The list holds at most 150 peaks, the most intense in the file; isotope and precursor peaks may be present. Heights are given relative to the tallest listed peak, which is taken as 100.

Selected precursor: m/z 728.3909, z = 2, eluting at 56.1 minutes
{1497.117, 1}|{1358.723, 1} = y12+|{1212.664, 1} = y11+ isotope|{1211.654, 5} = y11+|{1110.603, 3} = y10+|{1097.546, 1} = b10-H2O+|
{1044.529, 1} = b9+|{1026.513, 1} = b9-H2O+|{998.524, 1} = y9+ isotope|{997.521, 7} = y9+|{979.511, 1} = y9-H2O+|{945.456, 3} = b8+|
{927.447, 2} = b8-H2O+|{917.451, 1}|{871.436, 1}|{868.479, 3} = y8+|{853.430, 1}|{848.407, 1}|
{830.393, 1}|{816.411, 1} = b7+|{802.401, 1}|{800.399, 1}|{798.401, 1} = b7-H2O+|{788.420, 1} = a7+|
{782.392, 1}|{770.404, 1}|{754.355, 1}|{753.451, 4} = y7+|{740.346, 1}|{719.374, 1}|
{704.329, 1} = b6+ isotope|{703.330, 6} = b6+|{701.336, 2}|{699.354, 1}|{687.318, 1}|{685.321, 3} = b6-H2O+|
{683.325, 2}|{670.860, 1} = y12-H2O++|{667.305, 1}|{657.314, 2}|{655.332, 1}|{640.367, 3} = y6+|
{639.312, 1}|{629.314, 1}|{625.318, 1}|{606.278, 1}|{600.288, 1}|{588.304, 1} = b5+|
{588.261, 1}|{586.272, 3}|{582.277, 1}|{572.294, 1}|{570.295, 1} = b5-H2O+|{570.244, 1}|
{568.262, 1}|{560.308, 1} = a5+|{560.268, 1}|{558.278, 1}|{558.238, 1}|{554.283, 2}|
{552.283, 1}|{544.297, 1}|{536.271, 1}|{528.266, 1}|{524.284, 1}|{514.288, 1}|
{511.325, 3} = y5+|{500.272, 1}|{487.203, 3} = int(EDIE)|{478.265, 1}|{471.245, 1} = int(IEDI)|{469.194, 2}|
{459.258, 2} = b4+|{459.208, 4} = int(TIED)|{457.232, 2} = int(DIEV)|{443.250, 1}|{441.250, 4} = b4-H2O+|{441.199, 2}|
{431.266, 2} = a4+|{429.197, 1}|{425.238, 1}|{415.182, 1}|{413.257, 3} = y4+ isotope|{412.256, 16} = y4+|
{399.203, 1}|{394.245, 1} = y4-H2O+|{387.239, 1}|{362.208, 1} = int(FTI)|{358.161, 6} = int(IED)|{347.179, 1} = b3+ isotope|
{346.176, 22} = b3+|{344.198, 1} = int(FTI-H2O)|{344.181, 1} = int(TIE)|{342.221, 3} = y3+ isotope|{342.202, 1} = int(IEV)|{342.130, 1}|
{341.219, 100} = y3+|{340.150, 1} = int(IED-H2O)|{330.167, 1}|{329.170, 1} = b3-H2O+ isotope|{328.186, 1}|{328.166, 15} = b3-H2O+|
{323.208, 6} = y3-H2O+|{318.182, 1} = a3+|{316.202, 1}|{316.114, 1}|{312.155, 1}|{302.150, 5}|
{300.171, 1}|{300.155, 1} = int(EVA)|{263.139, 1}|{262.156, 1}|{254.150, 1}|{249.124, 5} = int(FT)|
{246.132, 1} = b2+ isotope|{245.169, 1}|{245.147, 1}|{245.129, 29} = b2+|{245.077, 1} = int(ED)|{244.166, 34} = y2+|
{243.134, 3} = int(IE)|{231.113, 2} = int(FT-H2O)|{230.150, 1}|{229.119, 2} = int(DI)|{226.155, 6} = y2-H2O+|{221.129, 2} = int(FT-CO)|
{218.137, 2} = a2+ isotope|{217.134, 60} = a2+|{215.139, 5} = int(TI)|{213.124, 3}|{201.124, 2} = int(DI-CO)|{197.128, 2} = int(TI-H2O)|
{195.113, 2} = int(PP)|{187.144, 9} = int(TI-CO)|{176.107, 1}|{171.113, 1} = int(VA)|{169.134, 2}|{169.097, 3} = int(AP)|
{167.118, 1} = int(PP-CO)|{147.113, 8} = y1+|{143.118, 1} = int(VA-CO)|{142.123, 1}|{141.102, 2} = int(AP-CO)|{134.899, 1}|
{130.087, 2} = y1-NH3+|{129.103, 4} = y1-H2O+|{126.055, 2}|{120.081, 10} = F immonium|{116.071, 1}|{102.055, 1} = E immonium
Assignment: PFTIEDIEVAPPK
Certainty: near certain
PTMs: none | Calculated mass: 1454.7657 Da | Precursor error: +1.1 ppm | Backbone bonds with an ion: 12 of 12 | Species: Mus musculus | Measured neutral mass: 1454.767 Da | Stretches of unproven order: none

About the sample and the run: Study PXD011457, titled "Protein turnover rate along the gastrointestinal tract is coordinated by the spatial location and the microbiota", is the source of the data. The sample under study is from Mus musculus. Conditions of this sample: treatment: germ-free. The proteins had been digested by trypsin. Peptides were fragmented with HCD.